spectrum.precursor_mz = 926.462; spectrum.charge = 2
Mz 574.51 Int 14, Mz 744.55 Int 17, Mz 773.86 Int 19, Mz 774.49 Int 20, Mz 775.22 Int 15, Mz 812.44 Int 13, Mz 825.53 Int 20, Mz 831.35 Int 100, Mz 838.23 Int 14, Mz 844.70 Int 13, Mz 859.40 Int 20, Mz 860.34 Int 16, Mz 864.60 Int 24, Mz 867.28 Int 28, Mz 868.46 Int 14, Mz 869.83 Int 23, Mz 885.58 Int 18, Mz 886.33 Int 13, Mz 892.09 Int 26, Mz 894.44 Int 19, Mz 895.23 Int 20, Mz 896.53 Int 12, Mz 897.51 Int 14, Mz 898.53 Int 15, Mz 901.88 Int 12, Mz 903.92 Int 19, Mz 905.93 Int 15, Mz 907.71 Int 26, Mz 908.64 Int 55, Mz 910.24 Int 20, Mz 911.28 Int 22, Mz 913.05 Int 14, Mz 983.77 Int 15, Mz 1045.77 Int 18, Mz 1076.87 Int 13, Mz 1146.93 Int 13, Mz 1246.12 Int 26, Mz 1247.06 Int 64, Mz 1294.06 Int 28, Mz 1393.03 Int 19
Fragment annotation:
- 574.51: y5
- 744.55: y7
- 1146.93: y11
- 1294.06: y12
- 1393.03: y13
- 869.83: y16 2+
- 908.64: b8
Proposed peptide: NPTFVM(ox)SDSLAVDALQK 90%
Modified residues: oxidation on M6
Molecular formula: C80H130N20O28S
Monoisotopic mass: 1850.9084 Da
Intensity explained: 19%
Cleavages seen: 7 of 16
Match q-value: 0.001

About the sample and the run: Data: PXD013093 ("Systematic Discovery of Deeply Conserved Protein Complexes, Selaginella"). The sample material stems from Selaginella moellendorffii. Digestion: trypsin. MS instrument: Orbitrap Fusion Lumos. Low-resolution MS/MS; allow 0.5 m/z on fragment masses.